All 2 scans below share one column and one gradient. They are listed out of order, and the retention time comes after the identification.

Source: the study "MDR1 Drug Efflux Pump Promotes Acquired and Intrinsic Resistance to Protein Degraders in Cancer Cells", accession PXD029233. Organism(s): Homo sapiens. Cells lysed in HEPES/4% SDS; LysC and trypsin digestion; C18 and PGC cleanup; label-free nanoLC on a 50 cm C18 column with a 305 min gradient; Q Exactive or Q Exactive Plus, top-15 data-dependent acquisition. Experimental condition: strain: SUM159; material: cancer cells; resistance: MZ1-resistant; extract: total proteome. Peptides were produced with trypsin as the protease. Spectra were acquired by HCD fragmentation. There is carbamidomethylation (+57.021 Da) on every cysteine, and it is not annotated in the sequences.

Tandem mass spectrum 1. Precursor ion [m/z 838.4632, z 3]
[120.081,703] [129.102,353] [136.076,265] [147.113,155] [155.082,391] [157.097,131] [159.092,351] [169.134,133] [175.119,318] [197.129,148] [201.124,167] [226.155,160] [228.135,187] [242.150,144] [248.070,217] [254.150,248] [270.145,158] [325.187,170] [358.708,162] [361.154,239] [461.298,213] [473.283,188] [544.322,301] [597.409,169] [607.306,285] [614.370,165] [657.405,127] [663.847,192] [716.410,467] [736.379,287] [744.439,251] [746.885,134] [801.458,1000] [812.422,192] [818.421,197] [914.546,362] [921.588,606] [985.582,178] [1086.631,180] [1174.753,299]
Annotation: 175.119 = y1 +R | 473.283 = y4 +NIA | 544.322 = y5 +A | 657.405 = y6 +L | 744.439 = y7 +S | 801.458 = y8 +G | 914.546 = y9 +L | 985.582 = y10 +A | 1086.631 = y11 +T | 812.422 = b7 | 607.306 = b11^2+ | 663.847 = b12^2+ +L | 201.124 = int(IS) | 228.135 = int(IN) | 242.150 = int(ALG) | 120.081 = immonium F
Hits:
#1 FM[Oxidation]VHPAISSINLTTALGSLANIAR	90%
Elution time: 205.0 minutes

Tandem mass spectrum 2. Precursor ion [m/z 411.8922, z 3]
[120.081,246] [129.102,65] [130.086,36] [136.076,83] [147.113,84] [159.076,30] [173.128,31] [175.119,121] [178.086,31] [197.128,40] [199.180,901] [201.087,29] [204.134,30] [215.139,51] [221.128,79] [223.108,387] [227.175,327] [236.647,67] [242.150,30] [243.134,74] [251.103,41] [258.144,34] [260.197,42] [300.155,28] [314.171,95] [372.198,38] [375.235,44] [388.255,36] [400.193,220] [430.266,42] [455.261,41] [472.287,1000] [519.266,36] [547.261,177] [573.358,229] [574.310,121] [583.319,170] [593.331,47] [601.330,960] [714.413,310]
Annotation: 147.113 = y1 +K | 388.255 = y3 +LQ | 400.193 = b3 +RNE | 547.261 = b4 +F | 129.102 = y1-H2O | 130.086 = y1-NH3 | 258.144 = y2-NH3 | 372.198 = a3 | 519.266 = a4 | 120.081 = immonium F
Hits:
#1 RNEFLGELQK	98%
Elution time: 49.5 minutes